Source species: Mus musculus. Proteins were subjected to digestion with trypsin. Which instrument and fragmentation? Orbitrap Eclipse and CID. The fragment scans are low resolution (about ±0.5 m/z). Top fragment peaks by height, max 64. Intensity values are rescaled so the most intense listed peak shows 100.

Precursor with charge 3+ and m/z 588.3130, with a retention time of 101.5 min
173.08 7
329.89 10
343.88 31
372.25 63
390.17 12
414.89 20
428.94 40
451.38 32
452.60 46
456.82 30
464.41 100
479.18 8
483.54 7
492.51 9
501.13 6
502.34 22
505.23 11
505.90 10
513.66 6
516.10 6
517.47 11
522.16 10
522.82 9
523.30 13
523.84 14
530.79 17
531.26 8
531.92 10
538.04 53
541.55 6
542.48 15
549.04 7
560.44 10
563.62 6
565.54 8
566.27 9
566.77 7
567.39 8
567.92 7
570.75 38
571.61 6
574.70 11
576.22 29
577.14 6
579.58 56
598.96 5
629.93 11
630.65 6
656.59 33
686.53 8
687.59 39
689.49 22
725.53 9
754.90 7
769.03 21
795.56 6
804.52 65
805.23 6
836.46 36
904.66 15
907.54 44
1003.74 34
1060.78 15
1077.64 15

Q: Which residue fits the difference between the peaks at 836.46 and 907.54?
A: A residue mass of 71.04, that of alanine (A), matches the observed gap of 71.08.

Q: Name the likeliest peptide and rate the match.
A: (+304.21)-FPHGIAFLADYAH (confidence 0.99)

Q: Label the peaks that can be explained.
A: [(464.41, "b6++"), (804.52, "b12++"), (372.25, "y3-H2O or b4++"), (538.04, "b7++"), (907.54, "y8"), (428.94, "b5++"), (687.59, "b10++"), (836.46, "y7"), (656.59, "y12++"), (343.88, "b3++"), (576.22, "y5"), (689.49, "y6"), (769.03, "b11++"), (1077.64, "y10"), (390.17, "y3"), (505.23, "y4"), (629.93, "b9++"), (725.53, "b4-H2O"), (686.53, "b3"), (795.56, "b12-H2O++"), (577.14, "y5 isotope"), (598.96, "y11-H2O++")]

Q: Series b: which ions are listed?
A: b3, b5, b6, b7, b9, b10, b11 and b12.

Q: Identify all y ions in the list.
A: y3, y4, y5, y6, y7, y8, y10 and y12.